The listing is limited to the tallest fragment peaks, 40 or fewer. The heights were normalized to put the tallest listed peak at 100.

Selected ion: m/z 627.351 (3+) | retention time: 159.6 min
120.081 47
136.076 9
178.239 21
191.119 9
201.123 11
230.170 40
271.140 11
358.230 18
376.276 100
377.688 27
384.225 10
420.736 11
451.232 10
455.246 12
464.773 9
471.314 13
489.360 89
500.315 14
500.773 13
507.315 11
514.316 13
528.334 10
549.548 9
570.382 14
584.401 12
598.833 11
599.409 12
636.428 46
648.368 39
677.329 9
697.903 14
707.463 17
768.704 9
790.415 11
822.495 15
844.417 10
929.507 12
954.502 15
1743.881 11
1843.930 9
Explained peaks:
376.28 → y1 +K(tmt)
489.36 → y2 +L
636.43 → y3 +F
707.46 → y4 +A
822.50 → y5 +D
271.14 → b3 +VGN
384.23 → b4 +I
844.42 → b8
120.08 → F immonium
230.17 → cleaved tag
Likeliest peptide: VGNIIDTMITDAFLK(tmt) (very high, 99%)
Mods: a TMT 6/10/11-plex tag on K15
Calculated mass: 1879.0328 Da
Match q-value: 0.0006
From protein: Deoxynucleoside triphosphate triphosphohydrolase SAMHD1 (SAMHD1, A0ABI8AJ15)
Location: 378-392
Protein's organism: Felis catus

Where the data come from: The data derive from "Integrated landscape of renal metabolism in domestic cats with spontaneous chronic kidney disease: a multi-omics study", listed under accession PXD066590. Sample: Felis catus. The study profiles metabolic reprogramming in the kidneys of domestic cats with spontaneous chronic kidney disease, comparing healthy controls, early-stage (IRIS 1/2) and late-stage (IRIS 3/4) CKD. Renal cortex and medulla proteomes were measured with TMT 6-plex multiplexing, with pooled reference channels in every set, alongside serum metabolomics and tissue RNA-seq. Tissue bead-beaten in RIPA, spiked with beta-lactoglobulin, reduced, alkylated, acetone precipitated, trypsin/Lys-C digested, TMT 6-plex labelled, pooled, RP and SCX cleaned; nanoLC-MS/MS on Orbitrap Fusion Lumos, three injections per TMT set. Conditions of this sample: material: kidney medulla. The proteins were cleaved with trypsin. Measurements were performed with Orbitrap Fusion Lumos as the instrument.